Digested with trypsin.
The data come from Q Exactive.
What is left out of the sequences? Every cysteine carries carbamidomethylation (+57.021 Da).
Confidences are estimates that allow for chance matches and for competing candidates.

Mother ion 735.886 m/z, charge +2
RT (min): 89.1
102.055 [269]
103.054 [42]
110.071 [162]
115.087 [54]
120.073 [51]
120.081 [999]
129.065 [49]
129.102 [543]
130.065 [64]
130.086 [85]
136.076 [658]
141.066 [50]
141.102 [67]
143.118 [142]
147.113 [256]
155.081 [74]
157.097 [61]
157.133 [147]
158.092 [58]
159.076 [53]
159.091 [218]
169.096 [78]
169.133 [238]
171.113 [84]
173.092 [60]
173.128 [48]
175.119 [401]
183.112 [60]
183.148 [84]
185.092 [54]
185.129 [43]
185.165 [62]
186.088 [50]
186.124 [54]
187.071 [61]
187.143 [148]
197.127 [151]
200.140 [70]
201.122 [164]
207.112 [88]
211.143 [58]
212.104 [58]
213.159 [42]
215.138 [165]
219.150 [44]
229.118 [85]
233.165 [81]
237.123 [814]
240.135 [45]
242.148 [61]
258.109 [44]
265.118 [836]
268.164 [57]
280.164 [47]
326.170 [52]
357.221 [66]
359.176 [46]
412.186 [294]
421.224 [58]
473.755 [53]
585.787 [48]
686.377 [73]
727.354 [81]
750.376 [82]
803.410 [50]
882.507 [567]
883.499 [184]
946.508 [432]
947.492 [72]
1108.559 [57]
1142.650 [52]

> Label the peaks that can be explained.
F immonium = 120.081; Y immonium = 136.076; y(1)-NH3+ = 158.092; PV-CO internal = 169.133; VT-CO internal = 173.128; y(1)+ = 175.119; VT-H2O internal = 183.112; LP-CO internal = 183.148; TL-CO internal = 187.143; PV internal = 197.127; VT internal = 201.122; LP internal = 211.143; TL internal = 215.138; LD internal = 229.118; a(2)+ = 237.123; b(2)+ = 265.118; b(3)+ = 412.186; y(3)+ = 421.224; y(8)++ = 473.755; y(6)+ = 750.376; y(8)-CH4SO+ = 882.507; y(8)+ = 946.508; y(10)-CH4SO+ = 1142.650

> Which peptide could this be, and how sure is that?
TYFLPVTLDM(ox)VR
Assignment confidence: 0.99

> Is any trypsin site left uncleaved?
Zero.

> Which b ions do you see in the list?
b2 and b3.

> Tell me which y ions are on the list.
y1, y3, y6 and y8.

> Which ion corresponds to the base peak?
The ion at m/z 120.081 is F immonium, corresponding to the immonium ion of phenylalanine.